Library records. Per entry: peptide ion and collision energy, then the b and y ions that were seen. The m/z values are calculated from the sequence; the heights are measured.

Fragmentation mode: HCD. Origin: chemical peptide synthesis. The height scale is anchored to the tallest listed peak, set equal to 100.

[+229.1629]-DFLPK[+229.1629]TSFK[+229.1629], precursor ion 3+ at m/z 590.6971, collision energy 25
<pre>
345.197 | 26 <b1>
376.276 | 10 <y1>
492.266 | 15 <b2>
523.344 | 10 <y2>
530.334 | 18 <b5 2+>
534.845 | 4 <y5 2+>
580.858 | 17 <b6 2+>
583.371 | 100 <y6 2+>
605.350 | 42 <b3>
610.376 | 14 <y3>
624.374 | 15 <b7 2+>
639.913 | 17 <y7 2+>
697.908 | 11 <b8 2+>
711.424 | 13 <y4>
713.447 | 53 <y8 2+>
</pre>

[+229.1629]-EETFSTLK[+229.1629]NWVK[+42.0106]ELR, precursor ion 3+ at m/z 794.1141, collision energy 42
<pre>
175.119 | 100 <y1>
288.203 | 98 <y2>
359.213 | 50 <b1>
417.246 | 11 <y3>
488.255 | 54 <b2>
587.351 | 25 <y4>
589.303 | 45 <b3>
672.404 | 12 <y8 2+>
686.420 | 26 <y5>
697.900 | 31 <b8 2+>
728.945 | 8 <y9 2+>
736.371 | 23 <b4>
754.922 | 54 <b9 2+>
779.469 | 13 <y10 2+>
822.985 | 8 <y11 2+>
823.404 | 20 <b5>
847.961 | 28 <b10 2+>
872.499 | 20 <y6>
897.496 | 19 <b11 2+>
924.451 | 17 <b6>
947.043 | 6 <y13 2+>
982.548 | 6 <b12 2+>
986.542 | 25 <y7>
1037.535 | 17 <b7>
1103.612 | 14 <b14 2+>
1343.800 | 5 <y8>
</pre>

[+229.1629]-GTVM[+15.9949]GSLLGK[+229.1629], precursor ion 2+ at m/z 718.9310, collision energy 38
<pre>
287.192 | 33 <b1>
376.276 | 41 <y1>
388.239 | 79 <b2>
433.297 | 100 <y2>
487.308 | 67 <b3>
546.381 | 52 <y3>
634.343 | 8 <b4>
659.465 | 27 <y4>
691.365 | 3 <b5>
746.497 | 14 <y5>
778.397 | 8 <b6>
803.519 | 41 <y6>
891.481 | 6 <b7>
950.554 | 5 <y7>
1004.565 | 6 <b8>
</pre>

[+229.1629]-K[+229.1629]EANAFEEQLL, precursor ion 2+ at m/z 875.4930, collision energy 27
<pre>
245.186 | 3 <y2>
373.245 | 2 <y3>
486.798 | 3 <b5 2+>
560.332 | 5 <b6 2+>
587.428 | 1 <b1>
624.853 | 13 <b7 2+>
689.374 | 22 <b8 2+>
716.471 | 1 <b2>
753.404 | 100 <b9 2+>
809.946 | 79 <b10 2+>
901.551 | 1 <b4>
972.588 | 2 <b5>
1119.656 | 2 <b6>
1248.699 | 2 <b7>
1377.741 | 2 <b8>
</pre>

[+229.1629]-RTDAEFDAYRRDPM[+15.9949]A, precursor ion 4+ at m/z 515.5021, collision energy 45
<pre>
193.639 | 7 <b1 2+>
237.090 | 7 <y2>
244.163 | 4 <b2 2+>
301.677 | 100 <b3 2+>
303.139 | 2 <y5 2+>
334.143 | 13 <y3>
337.195 | 7 <b4 2+>
386.271 | 2 <b1>
401.716 | 43 <b5 2+>
462.721 | 9 <y7 2+>
475.251 | 14 <b6 2+>
485.579 | 3 <b10 3+>
498.240 | 2 <y8 2+>
532.764 | 81 <b7 2+>
537.613 | 3 <b11 3+>
568.283 | 10 <b8 2+>
602.346 | 5 <b3>
649.814 | 2 <b9 2+>
673.383 | 1 <b4>
727.865 | 2 <b10 2+>
802.426 | 5 <b5>
1064.521 | 3 <b7>
</pre>

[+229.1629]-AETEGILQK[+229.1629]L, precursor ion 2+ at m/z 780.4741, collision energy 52
<pre>
301.207 | 92 <b1>
430.250 | 100 <b2>
489.360 | 19 <y2>
531.298 | 42 <b3>
617.418 | 13 <y3>
660.340 | 61 <b4>
717.362 | 98 <b5>
730.502 | 5 <y4>
830.446 | 18 <b6>
943.530 | 4 <b7>
</pre>

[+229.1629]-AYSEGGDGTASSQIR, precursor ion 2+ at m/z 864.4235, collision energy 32
<pre>
175.119 | 29 <y1>
288.203 | 5 <y2>
301.207 | 43 <b1>
416.262 | 3 <y3>
464.271 | 29 <b2>
503.294 | 4 <y4>
551.303 | 15 <b3>
590.326 | 5 <y5>
661.363 | 5 <y6>
680.345 | 27 <b4>
737.367 | 7 <b5>
762.410 | 2 <y7>
794.388 | 5 <b6>
819.432 | 100 <y8>
909.415 | 68 <b7>
934.459 | 3 <y9>
966.437 | 5 <b8>
991.480 | 5 <y10>
1048.502 | 26 <y11>
1067.484 | 8 <b9>
1138.521 | 8 <b10>
1177.544 | 8 <y12>
1225.553 | 6 <b11>
1264.576 | 19 <y13>
1312.585 | 3 <b12>
1427.640 | 20 <y14>
1440.644 | 7 <b13>
1553.728 | 7 <b14>
</pre>